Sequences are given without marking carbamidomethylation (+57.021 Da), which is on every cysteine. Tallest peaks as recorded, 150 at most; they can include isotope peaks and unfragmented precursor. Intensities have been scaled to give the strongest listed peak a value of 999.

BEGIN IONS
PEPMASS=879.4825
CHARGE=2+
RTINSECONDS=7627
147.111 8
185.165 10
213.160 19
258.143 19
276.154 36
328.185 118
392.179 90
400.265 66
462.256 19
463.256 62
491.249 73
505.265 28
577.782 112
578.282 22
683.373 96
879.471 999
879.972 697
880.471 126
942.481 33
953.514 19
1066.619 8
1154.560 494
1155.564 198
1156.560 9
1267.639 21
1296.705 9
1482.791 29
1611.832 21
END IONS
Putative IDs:
1. MVVRQPLELTESVEK, fairly high
Chemical formula: C76H132N20O25S
Theoretical neutral mass: 1756.9393 Da
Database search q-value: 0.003
Protein: Small ribosomal subunit protein uS9 (rpsI, Q88N96)
Organism: Pseudomonas putida
Precursor neutral mass: 1756.950 Da
Order not shown by the fragments: M1-E8, T10-E11, S12-V13
Annotated peaks: y1 = 147.111; y2-H2O = 258.143; y2 = 276.154; y4 = 462.256; b12-H2O 2+ = 683.373; precursor 2+ = 879.471; precursor 2+ 13C = 879.972; precursor 2+ 13C2 = 880.471; b8 = 953.514; b9 = 1066.619; b11 = 1296.705; b13 = 1482.791; b14 = 1611.832

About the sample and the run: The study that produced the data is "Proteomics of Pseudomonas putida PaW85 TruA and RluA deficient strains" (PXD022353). Organism(s): Pseudomonas putida KT2440. Experimental condition: strain: PaW85 (KT2440 isogenic); material: whole cells; genotype: wild type; medium: M9 glucose + casamino acids; time: mid-log phase. The protease used was trypsin. The peptides were measured on LTQ Orbitrap XL.